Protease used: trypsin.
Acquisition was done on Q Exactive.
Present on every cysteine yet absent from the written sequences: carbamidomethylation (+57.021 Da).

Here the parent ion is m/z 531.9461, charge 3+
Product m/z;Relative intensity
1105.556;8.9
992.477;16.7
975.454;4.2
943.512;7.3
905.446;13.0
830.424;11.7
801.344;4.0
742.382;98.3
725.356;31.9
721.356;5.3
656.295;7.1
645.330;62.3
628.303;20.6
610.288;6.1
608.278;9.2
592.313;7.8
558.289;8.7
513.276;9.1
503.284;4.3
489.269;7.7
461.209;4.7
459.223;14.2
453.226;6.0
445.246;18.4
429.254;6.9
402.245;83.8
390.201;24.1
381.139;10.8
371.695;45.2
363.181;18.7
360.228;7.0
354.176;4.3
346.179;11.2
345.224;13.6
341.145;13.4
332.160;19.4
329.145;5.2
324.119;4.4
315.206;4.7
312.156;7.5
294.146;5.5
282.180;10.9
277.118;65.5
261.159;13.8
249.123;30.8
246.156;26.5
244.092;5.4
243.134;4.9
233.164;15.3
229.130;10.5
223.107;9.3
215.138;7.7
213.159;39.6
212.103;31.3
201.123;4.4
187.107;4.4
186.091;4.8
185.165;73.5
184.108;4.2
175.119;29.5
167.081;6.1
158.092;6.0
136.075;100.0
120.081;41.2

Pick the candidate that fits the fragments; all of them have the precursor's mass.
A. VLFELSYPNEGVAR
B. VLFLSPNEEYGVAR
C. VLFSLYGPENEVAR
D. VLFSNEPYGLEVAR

A, i.e. VLFELSYPNEGVAR.

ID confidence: high
Assigned peaks: 120.081 [immonium F] | 136.075 [immonium Y] | 158.092 [y1-NH3] | 175.119 [y1] | 184.108 [int PN-CO] | 185.165 [a2] | 201.123 [int LS] | 212.103 [int PN] | 213.159 [b2] | 215.138 [int EL-CO] | 229.130 [y2-NH3] | 233.164 [int LF-CO] | 243.134 [int EL] | 244.092 [int NE] | 246.156 [y2] | 249.123 [int FE-CO] | 261.159 [int LF] | 277.118 [int FE] | 341.145 [int PNE] | 345.224 [y3] | 360.228 [b3] | 363.181 [y7-NH3(2+)] | 371.695 [y7(2+)] | 390.201 [int LFE] | 402.245 [y4] | 453.226 [y8(2+)] | 489.269 [b4] | 503.284 [int LFEL] | 513.276 [y5-H2O] | 628.303 [y6-NH3] | 645.330 [y6] | 725.356 [y7-NH3] | 742.382 [y7] | 905.446 [y8] | 975.454 [y9-NH3] | 992.477 [y9] | 1105.556 [y10]